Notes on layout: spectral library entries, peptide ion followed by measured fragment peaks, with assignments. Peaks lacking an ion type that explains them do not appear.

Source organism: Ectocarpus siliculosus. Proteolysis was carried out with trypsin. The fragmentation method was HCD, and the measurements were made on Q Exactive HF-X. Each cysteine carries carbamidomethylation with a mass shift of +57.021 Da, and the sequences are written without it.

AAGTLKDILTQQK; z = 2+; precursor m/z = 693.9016
101.071	32	imm(Q)
115.087	21	a2
129.103	100	y1-H2O
130.086	34	y1-NH3
143.082	24	b2
147.113	76	y1
200.104	17	b3
230.113	17	AGT internal
257.162	25	y2-H2O
258.144	37	y2-NH3
275.171	32	y2
283.140	38	b4-H2O
301.152	35	b4
386.204	16	y3-NH3
396.225	24	b5-H2O
504.279	40	y4
617.366	20	y5
622.866	29	y11++
657.363	20	b7
658.382	24	y12++
684.900	36	precursor-H2O++
685.399	36	precursor-H2O++ 13C
730.449	16	y6
770.442	26	b8
845.475	54	y7
883.529	24	b9
973.568	53	y8
1086.656	19	y9
Conf.: almost certain

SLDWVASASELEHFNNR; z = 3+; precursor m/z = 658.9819
143.118	7	VA-CO internal
159.077	6	AS internal
159.092	42	imm(W)
171.113	10	VA internal
173.129	100	a2
175.119	13	y1
201.124	37	b2
202.108	11	y3++
229.118	8	LD internal
274.119	26	DW-CO internal
302.114	36	DW internal
316.151	35	b3
401.181	11	DWV internal
403.206	12	y3
474.233	10	a4
502.228	10	b4
550.274	22	y4
573.270	16	y9++
608.791	13	y10++
652.306	33	y11++
678.818	11	y12-H2O++
687.331	35	y5
687.825	64	y12++
737.357	30	y13++
816.375	29	y6
830.405	9	b8
887.906	8	y15++
929.461	21	y7
1058.502	11	y8
1145.534	22	y9
1216.574	9	y10
1303.606	15	y11
1374.637	17	y12
Conf.: almost certain